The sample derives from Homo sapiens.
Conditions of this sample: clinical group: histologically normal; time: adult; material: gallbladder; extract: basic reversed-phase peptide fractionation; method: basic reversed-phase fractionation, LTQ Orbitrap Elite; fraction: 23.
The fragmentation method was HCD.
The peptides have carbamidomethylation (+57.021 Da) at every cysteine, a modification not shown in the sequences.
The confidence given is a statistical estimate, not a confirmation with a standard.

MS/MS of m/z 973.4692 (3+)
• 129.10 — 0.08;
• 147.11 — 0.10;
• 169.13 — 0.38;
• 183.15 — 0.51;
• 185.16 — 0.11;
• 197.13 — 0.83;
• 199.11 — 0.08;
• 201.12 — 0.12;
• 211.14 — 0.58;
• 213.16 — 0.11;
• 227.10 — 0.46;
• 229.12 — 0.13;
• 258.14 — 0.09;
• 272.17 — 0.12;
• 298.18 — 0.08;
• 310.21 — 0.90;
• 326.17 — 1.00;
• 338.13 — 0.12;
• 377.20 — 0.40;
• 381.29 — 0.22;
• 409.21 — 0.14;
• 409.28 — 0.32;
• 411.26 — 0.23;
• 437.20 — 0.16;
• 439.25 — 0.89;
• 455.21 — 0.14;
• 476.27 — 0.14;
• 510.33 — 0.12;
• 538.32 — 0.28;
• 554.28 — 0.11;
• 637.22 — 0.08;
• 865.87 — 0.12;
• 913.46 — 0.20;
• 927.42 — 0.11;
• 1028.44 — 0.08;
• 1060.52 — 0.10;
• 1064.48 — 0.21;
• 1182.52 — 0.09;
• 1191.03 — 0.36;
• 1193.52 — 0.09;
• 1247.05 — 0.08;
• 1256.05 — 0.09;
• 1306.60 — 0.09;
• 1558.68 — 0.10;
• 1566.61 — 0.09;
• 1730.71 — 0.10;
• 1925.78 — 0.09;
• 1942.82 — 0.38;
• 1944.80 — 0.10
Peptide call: VPIVEPEVIPDGDHDLEHCQYVTEK
ID confidence: 99%
Modifications: only the fixed ones
Elemental formula: C128H196N32O44S
Precursor error: +1.8 ppm
From protein: Fructose-bisphosphate aldolase B (ALDOB, P05062)
Protein positions: 184-208
Species: Homo sapiens
Residues whose order the peaks leave open: V1-P2, P6-V8, P10-D11, G12-D13, H14-D15, C19-Y21, T23-E24
Ion assignments: [(147.11, "y1"), (377.20, "y3"), (476.27, "y4"), (927.42, "y7"), (1064.48, "y8"), (1193.52, "y9"), (1306.60, "y10"), (1558.68, "y12"), (865.87, "y14^2"), (1942.82, "y16"), (1028.44, "y17^2"), (1191.03, "y20^2"), (197.13, "b2"), (310.21, "b3"), (409.28, "b4"), (538.32, "b5"), (129.10, "y1-18"), (258.14, "y2-18"), (455.21, "y7-18^2"), (1925.78, "y16-17"), (1182.52, "y20-17^2"), (1247.05, "y21-17^2"), (169.13, "a2"), (381.29, "a4"), (510.33, "a5"), (183.15, "int. PI-28"), (185.16, "int. IV-28"), (199.11, "int. EP-28"), (201.12, "int. VT"), (211.14, "int. PI"), (213.16, "int. IV"), (227.10, "int. EP"), (229.12, "int. VE"), (326.17, "int. VEP"), (439.25, "int. PIVE"), (637.22, "int. PDGDHD")]